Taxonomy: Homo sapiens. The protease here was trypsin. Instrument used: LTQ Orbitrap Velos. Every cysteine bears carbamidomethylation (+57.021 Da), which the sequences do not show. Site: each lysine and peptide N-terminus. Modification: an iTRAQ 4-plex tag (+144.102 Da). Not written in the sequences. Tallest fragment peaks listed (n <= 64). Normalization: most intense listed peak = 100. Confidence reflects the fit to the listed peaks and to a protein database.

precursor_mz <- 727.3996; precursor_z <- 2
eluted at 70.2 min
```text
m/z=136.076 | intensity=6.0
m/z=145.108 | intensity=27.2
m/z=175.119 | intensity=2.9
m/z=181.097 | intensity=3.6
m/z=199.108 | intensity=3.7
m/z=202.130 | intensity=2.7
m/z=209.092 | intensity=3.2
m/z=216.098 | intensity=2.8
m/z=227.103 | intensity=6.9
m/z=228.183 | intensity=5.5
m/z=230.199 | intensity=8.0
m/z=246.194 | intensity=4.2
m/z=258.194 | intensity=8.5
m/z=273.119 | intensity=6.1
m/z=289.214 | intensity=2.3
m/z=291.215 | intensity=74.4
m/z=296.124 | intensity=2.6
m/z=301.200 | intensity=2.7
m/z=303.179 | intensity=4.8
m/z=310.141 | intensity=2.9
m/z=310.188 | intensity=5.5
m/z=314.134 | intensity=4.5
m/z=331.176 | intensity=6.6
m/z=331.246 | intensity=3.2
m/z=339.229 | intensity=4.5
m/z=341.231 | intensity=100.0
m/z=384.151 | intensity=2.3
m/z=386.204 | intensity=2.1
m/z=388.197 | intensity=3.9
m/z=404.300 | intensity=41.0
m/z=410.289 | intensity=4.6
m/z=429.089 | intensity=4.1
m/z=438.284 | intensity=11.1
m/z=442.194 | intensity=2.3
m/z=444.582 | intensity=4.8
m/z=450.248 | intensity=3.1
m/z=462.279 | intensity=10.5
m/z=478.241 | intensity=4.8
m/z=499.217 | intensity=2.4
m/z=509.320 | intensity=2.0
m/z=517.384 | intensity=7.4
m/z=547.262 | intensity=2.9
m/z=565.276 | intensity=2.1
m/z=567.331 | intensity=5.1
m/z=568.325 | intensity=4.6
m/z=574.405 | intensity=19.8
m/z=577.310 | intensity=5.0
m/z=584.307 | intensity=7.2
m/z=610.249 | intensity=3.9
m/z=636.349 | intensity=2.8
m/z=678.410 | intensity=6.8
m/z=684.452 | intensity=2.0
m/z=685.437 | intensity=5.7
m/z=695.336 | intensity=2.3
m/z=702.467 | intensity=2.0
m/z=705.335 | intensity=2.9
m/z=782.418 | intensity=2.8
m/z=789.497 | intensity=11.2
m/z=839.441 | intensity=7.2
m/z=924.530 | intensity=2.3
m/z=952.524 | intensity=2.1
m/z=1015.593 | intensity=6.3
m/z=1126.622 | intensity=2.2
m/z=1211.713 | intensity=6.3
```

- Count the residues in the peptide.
  The peptide is 10 residues long.

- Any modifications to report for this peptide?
  Yes. To be listed: phosphorylation on T2.

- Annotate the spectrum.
  291.215	y1 +K
404.300	y2 +L
517.384	y3 +L
574.405	y4 +G
702.467	y5 +Q
789.497	y6 +S
1015.593	y8 +PE
258.194	b1 +L
685.437	y5-NH3
341.231	b2-H3PO4
438.284	b3-H3PO4
567.331	b4-H3PO4
782.418	b6-H3PO4
839.441	b7-H3PO4
952.524	b8-H3PO4
230.199	a1
678.410	precursor-H3PO4^2
199.108	int. PE-CO
209.092	int. PE-H2O
216.098	int. SQ
227.103	int. PE
273.119	int. SQG
296.124	int. PES-H2O
314.134	int. PES
386.204	int. SQGL
442.194	int. PESQ
499.217	int. PESQG

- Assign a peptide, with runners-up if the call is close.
  LT(+79.97)PESQGLLK [confident]